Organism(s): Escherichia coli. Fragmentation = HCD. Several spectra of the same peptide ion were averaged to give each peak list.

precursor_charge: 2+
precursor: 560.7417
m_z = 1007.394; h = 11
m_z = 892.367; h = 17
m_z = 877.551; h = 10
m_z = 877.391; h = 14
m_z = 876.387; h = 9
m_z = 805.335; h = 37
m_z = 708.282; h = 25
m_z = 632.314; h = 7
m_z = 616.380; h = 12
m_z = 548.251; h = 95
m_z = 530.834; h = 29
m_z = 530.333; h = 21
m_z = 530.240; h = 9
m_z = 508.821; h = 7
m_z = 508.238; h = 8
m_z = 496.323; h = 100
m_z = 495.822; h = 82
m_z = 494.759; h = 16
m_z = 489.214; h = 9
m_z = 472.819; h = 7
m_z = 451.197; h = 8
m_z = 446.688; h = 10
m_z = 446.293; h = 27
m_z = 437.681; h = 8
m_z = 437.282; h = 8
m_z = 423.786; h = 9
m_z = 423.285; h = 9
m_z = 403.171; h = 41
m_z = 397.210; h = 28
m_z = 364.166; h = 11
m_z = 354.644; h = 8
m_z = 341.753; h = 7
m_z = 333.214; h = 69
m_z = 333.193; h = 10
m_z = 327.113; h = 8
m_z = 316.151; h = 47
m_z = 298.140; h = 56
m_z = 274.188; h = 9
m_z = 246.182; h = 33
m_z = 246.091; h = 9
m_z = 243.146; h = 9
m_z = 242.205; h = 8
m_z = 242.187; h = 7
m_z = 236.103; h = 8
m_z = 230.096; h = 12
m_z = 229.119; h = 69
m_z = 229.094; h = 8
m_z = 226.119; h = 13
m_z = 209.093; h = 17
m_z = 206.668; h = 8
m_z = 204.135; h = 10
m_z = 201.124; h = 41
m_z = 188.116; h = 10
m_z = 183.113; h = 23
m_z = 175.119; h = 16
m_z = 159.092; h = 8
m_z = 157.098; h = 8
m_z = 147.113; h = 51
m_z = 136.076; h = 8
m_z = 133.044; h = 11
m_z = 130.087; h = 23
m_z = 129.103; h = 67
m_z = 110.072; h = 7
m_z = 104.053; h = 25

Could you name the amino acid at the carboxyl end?
K = lysine.

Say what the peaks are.
y1: 147.113
y2: 204.135
y3: 364.166
y4: 451.197
y5: 548.251
y6: 708.282
y6 2+: 354.644
y7: 805.335
y7 2+: 403.171
y8: 892.367
y8 2+: 446.688
y9: 1007.394
b2: 229.119
b3: 316.151
y1-H2O: 129.103
y1-NH3: 130.087
y5-H2O: 530.240
y8-H2O 2+: 437.681
b3-H2O: 298.140
a2: 201.124
C(cam) immonium: 133.044

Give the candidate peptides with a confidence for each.
LDSPC[+57.0215]PSC[+57.0215]GK [firm]

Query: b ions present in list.
b2 and b3.

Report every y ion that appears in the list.
y1, y2, y3, y4, y5, y6, y7, y8 and y9.